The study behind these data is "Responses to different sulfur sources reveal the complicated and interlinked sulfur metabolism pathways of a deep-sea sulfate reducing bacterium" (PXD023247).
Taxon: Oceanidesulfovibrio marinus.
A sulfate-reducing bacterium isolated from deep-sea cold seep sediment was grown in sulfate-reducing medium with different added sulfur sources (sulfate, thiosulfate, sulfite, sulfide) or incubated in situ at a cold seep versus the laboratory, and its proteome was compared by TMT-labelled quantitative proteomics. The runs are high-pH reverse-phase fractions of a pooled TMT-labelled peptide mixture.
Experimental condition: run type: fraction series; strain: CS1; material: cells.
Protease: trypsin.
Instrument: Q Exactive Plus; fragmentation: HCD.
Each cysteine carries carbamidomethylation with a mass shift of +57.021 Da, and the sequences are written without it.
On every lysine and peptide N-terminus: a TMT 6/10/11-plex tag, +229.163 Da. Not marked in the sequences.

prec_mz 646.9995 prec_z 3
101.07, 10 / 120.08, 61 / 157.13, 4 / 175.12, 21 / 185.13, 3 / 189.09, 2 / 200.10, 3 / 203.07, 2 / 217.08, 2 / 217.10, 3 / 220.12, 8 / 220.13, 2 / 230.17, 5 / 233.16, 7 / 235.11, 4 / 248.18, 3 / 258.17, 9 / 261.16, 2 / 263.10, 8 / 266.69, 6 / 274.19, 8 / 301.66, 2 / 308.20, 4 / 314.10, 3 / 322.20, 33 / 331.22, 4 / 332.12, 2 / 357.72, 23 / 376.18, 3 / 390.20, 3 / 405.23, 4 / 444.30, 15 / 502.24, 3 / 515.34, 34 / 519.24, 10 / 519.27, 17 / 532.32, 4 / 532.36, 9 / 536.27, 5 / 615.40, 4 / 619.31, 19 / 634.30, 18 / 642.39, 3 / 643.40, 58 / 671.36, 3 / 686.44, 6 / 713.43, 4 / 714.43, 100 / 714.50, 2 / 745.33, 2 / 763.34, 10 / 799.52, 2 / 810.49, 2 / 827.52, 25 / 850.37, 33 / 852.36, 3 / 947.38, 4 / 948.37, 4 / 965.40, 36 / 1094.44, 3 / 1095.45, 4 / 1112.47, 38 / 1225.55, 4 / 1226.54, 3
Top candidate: TLAQALFDSEDNMVR
Assignment confidence: 99%
Modified residues: only the fixed ones
Calculated mass: 1937.9720 Da
Precursor error: +2.4 ppm
Bond coverage: 14 of 14
From protein: Chaperone protein ClpB (clpB, A0ABX6NDD3)
Order taken from the database: none
Interpreted peaks:
714.43	b5
120.08	imm. F
643.40	b4
1112.47	y9
965.40	y8
515.34	b3
850.37	y7
827.52	b6
175.12	y1
634.30	y5
519.27	y4
444.30	b2
763.34	y6
101.07	imm. Q
263.10	int(FD)
274.19	y2
233.16	int(LF-CO)
686.44	a5
230.17	tag ion
331.22	b1
947.38	y8-H2O
1225.55	y10
157.13	int(LA-CO)
615.40	a4
235.11	int(FD-CO)
405.23	y3
948.37	y8-NH3
502.24	y4-NH3
200.10	int(AQ)
376.18	int(LFD)
185.13	int(LA)
261.16	int(LF)
217.08	int(SE)
189.09	int(SE-CO)
810.49	b6-NH3
203.07	int(DS)
745.33	y6-H2O